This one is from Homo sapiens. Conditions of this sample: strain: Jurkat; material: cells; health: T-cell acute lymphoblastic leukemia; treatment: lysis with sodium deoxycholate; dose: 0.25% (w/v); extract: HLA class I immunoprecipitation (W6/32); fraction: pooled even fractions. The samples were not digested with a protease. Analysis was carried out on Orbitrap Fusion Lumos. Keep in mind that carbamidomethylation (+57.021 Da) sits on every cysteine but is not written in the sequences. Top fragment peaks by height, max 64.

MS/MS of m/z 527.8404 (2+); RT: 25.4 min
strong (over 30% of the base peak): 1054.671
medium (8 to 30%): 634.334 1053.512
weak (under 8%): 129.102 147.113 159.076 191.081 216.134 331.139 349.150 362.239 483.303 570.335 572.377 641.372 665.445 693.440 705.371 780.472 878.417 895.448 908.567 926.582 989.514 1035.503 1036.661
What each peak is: 147.113 y1 +K; 362.239 y3 +SK; 572.377 y5 +PI; 483.303 b4; 693.440 b6 +PI; 780.472 b7 +S; 908.567 b8 +K; 129.102 y1-H2O; 665.445 a6; 1054.671 precursor
Ranked matches:
1. RQVVPISKK (strong, 85%)
PTMs: none; Elemental formula: C47H87N15O12; Monoisotopic mass: 1053.6659 Da; Error: +0.4 ppm; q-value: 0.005; Protein match: Ribosomal RNA processing protein 36 homolog (RRP36, Q96EU6); Location: 107-115; Taxon: Homo sapiens